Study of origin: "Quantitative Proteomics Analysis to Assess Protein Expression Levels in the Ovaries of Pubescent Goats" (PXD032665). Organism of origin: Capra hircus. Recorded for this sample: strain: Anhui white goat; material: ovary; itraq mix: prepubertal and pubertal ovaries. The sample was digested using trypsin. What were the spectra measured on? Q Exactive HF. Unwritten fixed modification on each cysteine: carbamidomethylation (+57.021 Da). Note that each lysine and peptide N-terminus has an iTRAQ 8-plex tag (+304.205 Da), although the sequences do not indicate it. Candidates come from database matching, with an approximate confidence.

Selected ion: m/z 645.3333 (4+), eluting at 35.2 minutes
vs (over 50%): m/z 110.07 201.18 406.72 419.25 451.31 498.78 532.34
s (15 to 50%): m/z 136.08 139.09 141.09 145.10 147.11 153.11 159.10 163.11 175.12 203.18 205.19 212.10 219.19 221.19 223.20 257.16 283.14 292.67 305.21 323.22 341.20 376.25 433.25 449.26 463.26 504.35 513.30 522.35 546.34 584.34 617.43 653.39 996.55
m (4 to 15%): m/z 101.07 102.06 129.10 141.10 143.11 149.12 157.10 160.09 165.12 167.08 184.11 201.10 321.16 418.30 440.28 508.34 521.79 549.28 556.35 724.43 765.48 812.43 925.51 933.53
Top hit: AHAPMIAVGSDDSSPNAMAK
Match confidence: 99%
Modified residues: only the fixed ones
Monoisotopic mass: 2577.3141 Da
Share of listed intensity explained: 40%
Cleavages seen: 11 of 19
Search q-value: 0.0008
Species: Capra hircus
Observed mass: 2577.304 Da
Order not shown by the fragments: V8-N16
Annotated peaks: 110.07 is imm H | 257.16 is b2^2 | 283.14 is int. PNA | 292.67 is b3^2 | 305.21 is cleaved tag | 341.20 is b4^2 | 376.25 is b1 | 406.72 is b5^2 | 451.31 is y1 | 463.26 is b6^2 | 498.78 is b7^2 | 504.35 is y2-18 | 513.30 is b2 | 522.35 is y2 | 556.35 is a3 | 584.34 is b3 | 653.39 is y3 | 724.43 is y4 | 812.43 is b5 | 925.51 is b6 | 996.55 is b7